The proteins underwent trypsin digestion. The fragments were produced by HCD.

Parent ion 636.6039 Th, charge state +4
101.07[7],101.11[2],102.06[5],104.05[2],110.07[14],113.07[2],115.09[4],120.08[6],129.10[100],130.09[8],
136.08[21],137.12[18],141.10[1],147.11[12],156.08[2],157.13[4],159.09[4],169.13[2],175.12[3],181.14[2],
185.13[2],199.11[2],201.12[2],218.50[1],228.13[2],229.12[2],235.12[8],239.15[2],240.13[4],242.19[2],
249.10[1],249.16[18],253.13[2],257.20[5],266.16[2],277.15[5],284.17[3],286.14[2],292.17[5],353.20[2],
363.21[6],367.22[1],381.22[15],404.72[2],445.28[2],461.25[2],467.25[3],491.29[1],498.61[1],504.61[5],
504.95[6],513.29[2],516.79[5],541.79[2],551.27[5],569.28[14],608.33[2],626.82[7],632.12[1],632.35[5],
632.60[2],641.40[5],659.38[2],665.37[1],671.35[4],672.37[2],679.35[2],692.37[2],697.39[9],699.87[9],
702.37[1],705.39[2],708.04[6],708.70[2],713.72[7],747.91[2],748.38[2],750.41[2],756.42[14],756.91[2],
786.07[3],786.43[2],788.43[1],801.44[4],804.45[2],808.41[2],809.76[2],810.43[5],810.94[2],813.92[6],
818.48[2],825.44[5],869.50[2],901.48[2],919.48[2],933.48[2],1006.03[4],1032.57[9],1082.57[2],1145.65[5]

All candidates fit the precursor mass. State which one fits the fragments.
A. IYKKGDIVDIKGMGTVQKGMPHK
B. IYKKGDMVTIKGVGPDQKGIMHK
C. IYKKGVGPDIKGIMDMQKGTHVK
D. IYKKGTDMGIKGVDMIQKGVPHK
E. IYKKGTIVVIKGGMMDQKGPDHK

IYKKGDIVDIKGMGTVQKGMPHK (A). b and y ions with a match: 23 for A, 8 for B, 5 for C, 8 for D and 6 for E.

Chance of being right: 99%
What each peak is: 101.07 is immonium Q; 101.11 is immonium K; 104.05 is immonium M; 110.07 is immonium H; 129.10 is y_1-H2O; 130.09 is y_1-NH3; 136.08 is immonium Y; 147.11 is y_1; 201.12 is TV internal; 228.13 is VQ internal; 229.12 is DI internal; 235.12 is PH internal; 242.19 is IK internal; 249.16 is a_2; 257.20 is KK internal; 266.16 is y_2-H2O; 277.15 is b_2; 284.17 is y_2; 286.14 is GDI internal; 292.17 is YK internal; 353.20 is b_6++; 363.21 is y_3-H2O; 381.22 is y_3; 404.72 is y_7-NH3++; 504.61 is y_14+++; 504.95 is y_14+++ isotope; 513.29 is y_9++; 516.79 is b_9++; 541.79 is y_10++; 569.28 is y_5; 608.33 is y_22++++; 626.82 is y_12-H2O++; 632.35 is precursor-NH3++++; 697.39 is y_6; 699.87 is y_13++; 705.39 is b_6; 713.72 is y_20+++; 747.91 is y_14-NH3++; 756.42 is y_14++; 801.44 is b_7-NH3; 808.41 is y_7-NH3; 810.43 is b_15++; 813.92 is y_15++; 818.48 is b_7; 825.44 is y_7; 1006.03 is y_19++; 1032.57 is b_9; 1082.57 is y_10; 1145.65 is b_10